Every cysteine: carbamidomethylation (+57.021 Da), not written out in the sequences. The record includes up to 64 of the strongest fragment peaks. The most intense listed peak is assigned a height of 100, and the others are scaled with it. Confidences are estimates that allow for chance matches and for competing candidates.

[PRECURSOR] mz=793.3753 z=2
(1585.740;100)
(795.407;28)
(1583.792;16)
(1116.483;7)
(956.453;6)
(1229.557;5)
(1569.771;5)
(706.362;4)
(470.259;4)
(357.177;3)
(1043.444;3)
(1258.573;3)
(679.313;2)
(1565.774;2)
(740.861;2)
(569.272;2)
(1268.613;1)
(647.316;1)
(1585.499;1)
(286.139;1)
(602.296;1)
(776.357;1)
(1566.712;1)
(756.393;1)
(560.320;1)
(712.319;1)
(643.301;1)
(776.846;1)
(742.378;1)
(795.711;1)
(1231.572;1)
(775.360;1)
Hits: {"LDGALCSYTEK(hib)DK": 0.80, "LDGALCSYTEKDK(hib)": 0.10}
Species: Mus musculus
Fragment annotation for the first candidate:
ion	m/z
b3	286.139
b4	357.177
b5	470.259
y11++	679.313
y5	706.362
y7	956.453
y8	1116.483
y9	1229.557
precursor	1585.740

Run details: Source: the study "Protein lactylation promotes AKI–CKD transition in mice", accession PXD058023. Organism: Mus musculus. Recorded for this sample: material: kidney. Enzyme: trypsin. The spectra were recorded on timsTOF Pro. Peaks come from MaxQuant's processed lists, in which most multiply charged fragments are given as 1+.